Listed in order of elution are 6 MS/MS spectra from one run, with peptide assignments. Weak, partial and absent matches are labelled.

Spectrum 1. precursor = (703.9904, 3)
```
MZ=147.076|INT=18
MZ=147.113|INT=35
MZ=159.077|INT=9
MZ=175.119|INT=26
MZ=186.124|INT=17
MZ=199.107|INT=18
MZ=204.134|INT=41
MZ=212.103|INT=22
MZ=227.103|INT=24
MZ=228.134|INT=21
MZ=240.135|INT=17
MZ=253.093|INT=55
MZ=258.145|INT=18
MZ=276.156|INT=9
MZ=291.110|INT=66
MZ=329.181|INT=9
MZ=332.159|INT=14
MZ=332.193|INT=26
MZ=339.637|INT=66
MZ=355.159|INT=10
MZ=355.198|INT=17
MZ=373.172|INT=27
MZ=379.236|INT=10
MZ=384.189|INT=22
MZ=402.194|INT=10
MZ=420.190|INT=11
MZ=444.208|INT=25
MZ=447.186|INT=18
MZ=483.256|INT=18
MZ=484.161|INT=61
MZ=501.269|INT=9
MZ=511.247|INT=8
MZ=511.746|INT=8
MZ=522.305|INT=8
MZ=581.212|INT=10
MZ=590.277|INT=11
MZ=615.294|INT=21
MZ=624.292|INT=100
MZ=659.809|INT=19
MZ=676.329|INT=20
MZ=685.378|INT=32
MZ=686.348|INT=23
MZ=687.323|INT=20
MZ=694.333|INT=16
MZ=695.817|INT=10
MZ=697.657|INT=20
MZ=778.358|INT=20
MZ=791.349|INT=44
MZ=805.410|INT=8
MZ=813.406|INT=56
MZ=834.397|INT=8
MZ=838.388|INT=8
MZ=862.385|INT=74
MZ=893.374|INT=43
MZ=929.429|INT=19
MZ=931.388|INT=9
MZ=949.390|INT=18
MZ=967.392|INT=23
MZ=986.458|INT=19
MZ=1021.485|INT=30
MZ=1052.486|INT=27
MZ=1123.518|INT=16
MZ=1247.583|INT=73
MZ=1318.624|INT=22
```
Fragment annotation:
147.113,y1 +K
204.134,y2 +G
332.193,y4 +GA
590.277,y6 +EE
778.358,y8 +TS
893.374,y9 +D
1021.485,y10 +K
511.247,y10^2
1247.583,y12 +PE
624.292,y12^2
1318.624,y13 +A
659.809,y13^2
813.406,y16^2 +PPL
986.458,y19^2 +DC(cam)A
253.093,b2 +HD
484.161,b4 +C(cam)A
581.212,b5 +P
291.110,b5^2
339.637,b6^2 +P
791.349,b7 +L
862.385,b8 +A
186.124,y2-H2O
258.145,y3-NH3
444.208,y5-NH3
615.294,y12-H2O^2
834.397,a8
697.657,p-H2O^3
199.107,int(PE-CO)
227.103,int(PE)
355.159,int(EKD-H2O)
355.198,int(PEK)
373.172,int(EKD)
379.236,int(APPL)
511.746,y10^2 iso1
Assignment: HDC(cam)APPLAPEKDTSEEGAGK via the M+1 peak
Estimated confidence: almost certain, 99%
Alternatives: none found

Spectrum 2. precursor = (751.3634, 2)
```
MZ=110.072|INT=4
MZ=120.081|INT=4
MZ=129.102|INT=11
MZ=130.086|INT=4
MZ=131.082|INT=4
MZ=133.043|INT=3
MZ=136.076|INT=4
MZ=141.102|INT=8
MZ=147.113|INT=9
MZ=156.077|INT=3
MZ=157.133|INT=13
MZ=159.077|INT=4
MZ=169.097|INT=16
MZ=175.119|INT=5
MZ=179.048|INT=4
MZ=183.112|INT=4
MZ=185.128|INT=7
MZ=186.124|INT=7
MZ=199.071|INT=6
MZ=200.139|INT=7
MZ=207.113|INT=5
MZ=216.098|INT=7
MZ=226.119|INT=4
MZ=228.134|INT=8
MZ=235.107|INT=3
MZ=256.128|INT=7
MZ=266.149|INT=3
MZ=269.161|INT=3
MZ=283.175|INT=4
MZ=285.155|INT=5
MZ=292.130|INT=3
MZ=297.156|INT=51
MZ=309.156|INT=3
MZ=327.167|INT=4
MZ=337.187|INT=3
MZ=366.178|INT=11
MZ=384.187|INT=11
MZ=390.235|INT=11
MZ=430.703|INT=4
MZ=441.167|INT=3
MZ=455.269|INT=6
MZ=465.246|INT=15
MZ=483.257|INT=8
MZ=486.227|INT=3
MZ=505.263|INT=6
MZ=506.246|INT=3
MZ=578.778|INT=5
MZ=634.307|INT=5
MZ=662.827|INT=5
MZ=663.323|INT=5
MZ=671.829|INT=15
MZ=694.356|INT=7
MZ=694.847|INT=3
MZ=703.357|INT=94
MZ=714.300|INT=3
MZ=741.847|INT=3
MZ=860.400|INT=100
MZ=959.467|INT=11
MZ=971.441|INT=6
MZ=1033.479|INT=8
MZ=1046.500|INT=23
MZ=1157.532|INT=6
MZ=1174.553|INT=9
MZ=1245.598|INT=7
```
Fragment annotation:
147.113,y1 +K
390.235,y4 +SGV
505.263,y5 +D
634.307,y6 +E
860.400,y8 +PE
430.703,y8^2
959.467,y9 +V
1046.500,y10 +S
1174.553,y11 +Q
1245.598,y12 +A
671.829,y13^2 +P
159.077,b2 +SA
256.128,b3 +P
327.167,b4 +A
129.102,y1-H2O
130.086,y1-NH3
1157.532,y11-NH3
578.778,y11-H2O^2
662.827,y13-H2O^2
309.156,b4-H2O
131.082,a2
228.134,a3
141.102,int(AP-CO)
169.097,int(AP)
216.098,int(QS)
297.156,int(PAQ)
384.187,int(PAQS)
483.257,int(PAQSV)
663.323,y13-H2O^2 iso1
Assignment: SAPAQSVPEEDSGVK via the M+1 peak
Estimated confidence: almost certain, 99%
Alternatives: none found

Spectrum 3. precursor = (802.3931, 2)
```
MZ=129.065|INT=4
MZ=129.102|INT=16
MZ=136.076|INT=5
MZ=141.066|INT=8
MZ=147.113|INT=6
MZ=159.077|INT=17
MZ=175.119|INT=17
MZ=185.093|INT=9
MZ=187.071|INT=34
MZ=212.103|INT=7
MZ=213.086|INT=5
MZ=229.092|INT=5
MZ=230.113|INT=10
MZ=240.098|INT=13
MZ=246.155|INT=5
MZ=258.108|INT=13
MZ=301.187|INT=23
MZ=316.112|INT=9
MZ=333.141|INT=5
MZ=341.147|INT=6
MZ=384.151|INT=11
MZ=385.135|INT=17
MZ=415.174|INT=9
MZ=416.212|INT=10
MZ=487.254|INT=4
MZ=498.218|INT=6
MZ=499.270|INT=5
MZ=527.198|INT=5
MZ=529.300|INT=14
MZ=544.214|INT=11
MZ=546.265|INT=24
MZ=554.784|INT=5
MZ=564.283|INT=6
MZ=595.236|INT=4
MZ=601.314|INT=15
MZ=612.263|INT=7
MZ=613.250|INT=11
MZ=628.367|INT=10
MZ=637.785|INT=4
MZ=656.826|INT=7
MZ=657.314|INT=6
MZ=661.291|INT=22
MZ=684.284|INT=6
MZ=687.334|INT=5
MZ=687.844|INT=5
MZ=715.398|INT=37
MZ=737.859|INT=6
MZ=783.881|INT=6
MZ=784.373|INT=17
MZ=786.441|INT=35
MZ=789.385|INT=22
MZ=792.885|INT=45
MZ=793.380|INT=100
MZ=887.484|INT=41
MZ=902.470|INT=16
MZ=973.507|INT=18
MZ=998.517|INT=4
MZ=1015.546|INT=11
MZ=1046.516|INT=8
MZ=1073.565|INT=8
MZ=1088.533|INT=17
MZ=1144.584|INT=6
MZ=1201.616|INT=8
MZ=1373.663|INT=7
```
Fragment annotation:
175.119,y1 +R
546.265,y4 +QNE
661.291,y5 +D
789.385,y6 +K
902.470,y7 +L
973.507,y8 +A
487.254,y8^2
1088.533,y9 +D
1201.616,y10 +L
601.314,y10^2
1373.663,y12 +GD
687.334,y12^2
737.859,y13^2 +T
230.113,b2 +QT
212.103,b2-H2O
213.086,b2-NH3
384.151,b4-H2O
385.135,b4-NH3
498.218,b5-NH3
612.263,b6-H2O
613.250,b6-NH3
684.284,b7-NH3
792.885,p-H2O^2
793.380,p-NH3^2
141.066,int(TG-H2O)
159.077,int(TG)
187.071,int(DA)
Assignment: QTGDLDALKDQNER via the M+1 peak
Estimated confidence: almost certain, 99%
Alternatives: none found

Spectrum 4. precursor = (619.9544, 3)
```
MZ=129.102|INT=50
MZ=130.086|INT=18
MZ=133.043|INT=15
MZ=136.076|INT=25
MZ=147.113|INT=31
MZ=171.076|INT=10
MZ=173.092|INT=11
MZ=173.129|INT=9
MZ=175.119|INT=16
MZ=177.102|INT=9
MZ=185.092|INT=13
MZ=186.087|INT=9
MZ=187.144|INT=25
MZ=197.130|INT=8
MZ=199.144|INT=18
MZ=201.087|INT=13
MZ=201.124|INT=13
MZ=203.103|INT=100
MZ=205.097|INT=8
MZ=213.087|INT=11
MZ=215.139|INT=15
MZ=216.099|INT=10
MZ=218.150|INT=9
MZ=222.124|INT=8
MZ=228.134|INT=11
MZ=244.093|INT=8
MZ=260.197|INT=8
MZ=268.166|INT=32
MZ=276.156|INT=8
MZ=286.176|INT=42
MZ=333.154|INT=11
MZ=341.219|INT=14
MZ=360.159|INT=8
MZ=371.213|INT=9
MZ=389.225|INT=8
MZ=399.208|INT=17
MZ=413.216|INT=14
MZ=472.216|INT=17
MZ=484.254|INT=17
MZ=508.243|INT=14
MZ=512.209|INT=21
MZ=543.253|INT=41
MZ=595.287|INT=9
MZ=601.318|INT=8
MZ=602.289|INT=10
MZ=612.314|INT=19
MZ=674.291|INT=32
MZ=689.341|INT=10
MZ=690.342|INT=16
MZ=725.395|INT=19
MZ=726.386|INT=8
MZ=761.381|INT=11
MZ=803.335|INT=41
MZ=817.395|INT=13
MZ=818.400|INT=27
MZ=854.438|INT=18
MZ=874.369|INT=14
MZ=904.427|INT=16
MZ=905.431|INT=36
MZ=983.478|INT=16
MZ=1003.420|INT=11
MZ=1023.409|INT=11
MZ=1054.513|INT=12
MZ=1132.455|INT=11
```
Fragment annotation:
147.113,y1 +K
276.156,y2 +E
413.216,y3 +H
484.254,y4 +A
612.314,y5 +Q
725.395,y6 +I
854.438,y7 +E
983.478,y8 +E
1054.513,y9 +A
472.216,b4
543.253,b5 +A
674.291,b6 +M
803.335,b7 +E
874.369,b8 +A
1003.420,b9 +E
1132.455,b10 +E
129.102,y1-H2O
130.086,y1-NH3
595.287,y5-NH3
Assignment: READAMEAEEIQAHEK via the M+1 peak
Estimated confidence: almost certain, 99%
Alternatives: none found

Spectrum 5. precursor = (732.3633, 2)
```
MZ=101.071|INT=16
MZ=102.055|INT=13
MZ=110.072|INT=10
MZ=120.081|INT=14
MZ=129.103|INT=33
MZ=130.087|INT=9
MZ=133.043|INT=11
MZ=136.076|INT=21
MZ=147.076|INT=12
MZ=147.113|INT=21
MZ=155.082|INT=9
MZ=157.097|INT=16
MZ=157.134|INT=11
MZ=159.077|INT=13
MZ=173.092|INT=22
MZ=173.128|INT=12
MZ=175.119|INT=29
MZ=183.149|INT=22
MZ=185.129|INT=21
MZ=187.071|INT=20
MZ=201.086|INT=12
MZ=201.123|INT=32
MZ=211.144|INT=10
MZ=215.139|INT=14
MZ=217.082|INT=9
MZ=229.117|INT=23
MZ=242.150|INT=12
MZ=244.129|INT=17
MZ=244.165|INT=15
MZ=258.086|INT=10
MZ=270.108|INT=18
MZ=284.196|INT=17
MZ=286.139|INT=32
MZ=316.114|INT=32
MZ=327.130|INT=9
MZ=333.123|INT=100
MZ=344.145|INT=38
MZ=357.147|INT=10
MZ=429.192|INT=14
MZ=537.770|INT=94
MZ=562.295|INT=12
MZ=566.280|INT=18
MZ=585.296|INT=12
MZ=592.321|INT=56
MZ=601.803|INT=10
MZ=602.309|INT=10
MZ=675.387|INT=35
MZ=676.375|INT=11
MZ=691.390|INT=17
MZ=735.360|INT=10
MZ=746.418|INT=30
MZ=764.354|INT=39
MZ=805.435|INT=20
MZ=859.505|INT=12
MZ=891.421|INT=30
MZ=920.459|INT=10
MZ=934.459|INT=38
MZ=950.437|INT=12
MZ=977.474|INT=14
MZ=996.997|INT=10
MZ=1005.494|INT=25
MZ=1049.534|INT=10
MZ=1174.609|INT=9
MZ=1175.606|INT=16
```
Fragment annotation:
175.119,y1 +R
562.295,y5
764.354,y7 +SD
934.459,y9 +GI
1005.494,y10 +A
229.117,b2 +VE
344.145,b3 +D
585.296,b6 +LAG
201.123,a2
101.071,imm Q
102.055,imm E
Assignment: VEDLAGISDSQTAR via the M+2 peak
Estimated confidence: almost certain, 99%
Alternatives: none found

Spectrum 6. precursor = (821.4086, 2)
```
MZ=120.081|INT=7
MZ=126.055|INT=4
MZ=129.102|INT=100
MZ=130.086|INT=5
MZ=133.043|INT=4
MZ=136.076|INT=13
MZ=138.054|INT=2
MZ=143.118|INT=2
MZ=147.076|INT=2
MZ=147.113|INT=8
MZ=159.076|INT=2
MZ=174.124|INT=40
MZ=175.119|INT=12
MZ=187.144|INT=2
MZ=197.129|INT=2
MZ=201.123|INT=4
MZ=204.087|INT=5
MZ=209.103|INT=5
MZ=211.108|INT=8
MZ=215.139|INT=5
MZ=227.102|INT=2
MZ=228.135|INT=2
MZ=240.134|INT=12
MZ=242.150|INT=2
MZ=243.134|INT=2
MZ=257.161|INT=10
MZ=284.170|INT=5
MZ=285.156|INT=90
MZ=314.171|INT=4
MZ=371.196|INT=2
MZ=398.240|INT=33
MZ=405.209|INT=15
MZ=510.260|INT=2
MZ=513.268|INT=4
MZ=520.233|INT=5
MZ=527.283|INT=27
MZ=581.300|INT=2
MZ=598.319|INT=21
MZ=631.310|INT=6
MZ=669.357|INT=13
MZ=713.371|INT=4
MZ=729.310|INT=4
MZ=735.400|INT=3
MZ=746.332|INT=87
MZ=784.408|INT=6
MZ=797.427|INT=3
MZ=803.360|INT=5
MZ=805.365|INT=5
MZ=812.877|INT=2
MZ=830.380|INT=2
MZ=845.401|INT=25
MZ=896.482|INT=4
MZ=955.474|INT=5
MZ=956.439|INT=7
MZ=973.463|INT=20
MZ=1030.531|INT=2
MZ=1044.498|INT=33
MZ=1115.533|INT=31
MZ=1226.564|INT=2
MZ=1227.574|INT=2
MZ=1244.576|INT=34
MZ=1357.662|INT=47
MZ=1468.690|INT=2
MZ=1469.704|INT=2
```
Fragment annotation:
175.119,y1 +R
405.209,y3 +TE
520.233,y4 +D
746.332,y6 +PE
845.401,y7 +V
973.463,y8 +Q
1044.498,y9 +A
1115.533,y10 +A
1244.576,y11 +E
1357.662,y12 +L
285.156,b2 +(cam)-VQ
398.240,b3 +L
527.283,b4 +E
598.319,b5 +A
669.357,b6 +A
896.482,b8 +QV
729.310,y6-NH3
956.439,y8-NH3
1226.564,y11-H2O
1468.690,y13-NH3
510.260,b4-NH3
129.102,a1
257.161,a2
197.129,int(VP)
215.139,int(LE-CO)
227.102,int(PE)
228.135,int(QV)
242.150,int(QL)
243.134,int(LE)
314.171,int(LEA)
371.196,int(QLE)
1227.574,y11-H2O iso1
1469.704,y13-NH3 iso1
Assignment: (cam)-VQLEAAQVPEDTER
Estimated confidence: more likely than not, 75%
Alternatives: none found

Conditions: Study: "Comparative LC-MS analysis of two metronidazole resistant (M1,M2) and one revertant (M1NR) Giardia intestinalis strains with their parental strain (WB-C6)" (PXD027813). The sample was sourced from Giardia lamblia ATCC 50803. The digesting enzyme was trypsin. The spectra come from Q Exactive Plus, and fragmentation was by HCD.